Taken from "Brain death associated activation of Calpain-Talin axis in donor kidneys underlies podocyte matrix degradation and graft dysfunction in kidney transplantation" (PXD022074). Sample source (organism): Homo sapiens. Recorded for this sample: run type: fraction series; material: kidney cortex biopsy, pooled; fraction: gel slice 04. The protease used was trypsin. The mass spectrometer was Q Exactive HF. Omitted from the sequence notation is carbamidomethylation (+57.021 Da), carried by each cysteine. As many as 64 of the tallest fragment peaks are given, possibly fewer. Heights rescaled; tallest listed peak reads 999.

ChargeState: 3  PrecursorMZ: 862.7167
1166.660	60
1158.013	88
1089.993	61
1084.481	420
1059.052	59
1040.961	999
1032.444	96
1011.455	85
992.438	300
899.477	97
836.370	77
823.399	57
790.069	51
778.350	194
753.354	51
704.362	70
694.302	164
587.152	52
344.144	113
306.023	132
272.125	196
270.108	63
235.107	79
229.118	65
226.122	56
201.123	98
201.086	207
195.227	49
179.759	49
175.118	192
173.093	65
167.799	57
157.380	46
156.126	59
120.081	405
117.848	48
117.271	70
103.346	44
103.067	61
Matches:
* EAAFSPGQQDWSRDFCIEASER, 0.90
Elemental formula: C110H160N32O39S
Calculated mass: 2585.1241 Da
Share of listed intensity explained: 66%
Bonds covered: 9 of 21
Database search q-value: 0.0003
Protein match: 182 kDa tankyrase-1-binding protein (TNKS1BP1, Q9C0C2)
Location: 1099-1120
Species: Homo sapiens
Stretches of unproven order: E1-A2, G7-D10, W11-D14, F15-C16, I17-E21
Fragment matches:
mz,ion
1040.961,y17++
1084.481,y18++
120.081,imm. F
992.438,y16++
201.086,b2+
272.125,b3+
778.350,y12++
175.118,y1+
1032.444,y17-NH3++
1158.013,y19++
1011.455,y8+
235.107,internal FS
704.362,y6+
173.093,a2+